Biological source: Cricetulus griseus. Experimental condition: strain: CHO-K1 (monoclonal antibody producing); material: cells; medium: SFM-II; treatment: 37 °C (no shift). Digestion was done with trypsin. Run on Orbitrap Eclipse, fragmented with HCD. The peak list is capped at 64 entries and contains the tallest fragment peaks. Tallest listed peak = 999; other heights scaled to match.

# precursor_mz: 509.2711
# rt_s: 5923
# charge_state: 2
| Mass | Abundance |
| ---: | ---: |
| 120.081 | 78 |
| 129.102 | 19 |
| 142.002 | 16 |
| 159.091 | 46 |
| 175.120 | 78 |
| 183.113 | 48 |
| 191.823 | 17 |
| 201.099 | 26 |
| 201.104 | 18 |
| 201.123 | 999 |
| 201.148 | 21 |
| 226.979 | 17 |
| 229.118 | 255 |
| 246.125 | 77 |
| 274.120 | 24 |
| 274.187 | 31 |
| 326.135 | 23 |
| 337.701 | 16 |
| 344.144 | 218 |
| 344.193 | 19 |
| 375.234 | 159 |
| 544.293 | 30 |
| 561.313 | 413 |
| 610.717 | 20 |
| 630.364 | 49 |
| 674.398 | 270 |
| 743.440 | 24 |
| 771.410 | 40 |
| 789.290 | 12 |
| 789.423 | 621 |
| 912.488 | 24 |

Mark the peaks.
imm W = 159.091, y1 = 175.120, a2 = 201.123, b2 = 229.118, y2 = 274.187, b3-18 = 326.135, y5(2+) = 337.701, b3 = 344.144, y3 = 375.234, y4 = 561.313, y5 = 674.398, y6-18 = 771.410, y6 = 789.423

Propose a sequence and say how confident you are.
DLDLWTVR (confident)